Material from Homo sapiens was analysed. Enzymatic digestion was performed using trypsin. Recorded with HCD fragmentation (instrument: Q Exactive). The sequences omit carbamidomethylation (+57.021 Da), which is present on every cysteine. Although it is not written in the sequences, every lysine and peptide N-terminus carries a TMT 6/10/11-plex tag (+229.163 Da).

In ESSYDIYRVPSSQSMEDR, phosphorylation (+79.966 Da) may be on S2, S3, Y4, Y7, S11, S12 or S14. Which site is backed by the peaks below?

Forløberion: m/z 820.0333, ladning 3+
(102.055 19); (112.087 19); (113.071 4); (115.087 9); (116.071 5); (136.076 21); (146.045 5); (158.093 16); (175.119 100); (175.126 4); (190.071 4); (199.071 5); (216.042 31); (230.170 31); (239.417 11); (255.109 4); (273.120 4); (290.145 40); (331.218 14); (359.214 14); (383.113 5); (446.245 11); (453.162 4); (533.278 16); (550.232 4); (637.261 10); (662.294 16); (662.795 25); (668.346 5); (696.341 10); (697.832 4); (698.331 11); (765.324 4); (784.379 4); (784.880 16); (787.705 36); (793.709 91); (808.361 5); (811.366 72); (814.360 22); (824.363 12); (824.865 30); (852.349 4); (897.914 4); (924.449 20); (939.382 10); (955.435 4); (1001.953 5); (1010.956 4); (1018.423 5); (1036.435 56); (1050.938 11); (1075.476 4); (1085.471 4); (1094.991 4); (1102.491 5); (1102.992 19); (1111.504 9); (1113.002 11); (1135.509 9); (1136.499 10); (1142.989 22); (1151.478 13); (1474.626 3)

Modification site Y7, peptide ESSYDIY[Phospho]RVPSSQSMEDR. Judged by b(5) at 811.366, y(13)++ at 824.363 and b(6) at 924.449, the fit is to Y7 and not to Y4. What is seen for b(3) at 533.278, b(5) at 811.366 and b(6) at 924.449 fits Y7 and does not fit S3. The modification must be on Y7, not on S11, to fit b(8)++ at 662.294, y(8) at 939.382 and y(9) at 1036.435.

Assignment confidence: confident
Annotation:
- y(1), 175.119
- y(2), 290.145
- y(4), 550.232
- y(5), 637.261
- y(6), 765.324
- y(7), 852.349
- y(8), 939.382
- y(9), 1036.435
- y(10), 1135.509
- y(13)++, 824.363
- b(1), 359.214
- b(2), 446.245
- b(3), 533.278
- b(4), 696.341
- b(5), 811.366
- b(6), 924.449
- b(8)++, 662.294
- y(1)-NH3, 158.093
- y(2)-NH3, 273.120
- y(9)-H2O, 1018.423
- a(1), 331.218
- a(4), 668.346
- precursor-NH3+++, 814.360
- internal-SSYD, 453.162
- imm E, 102.055
- imm R-NH3, 112.087
- imm Y, 136.076
- imm Y(ph), 216.042
- whole tag, 230.170
- b(8)++ M+1, 662.795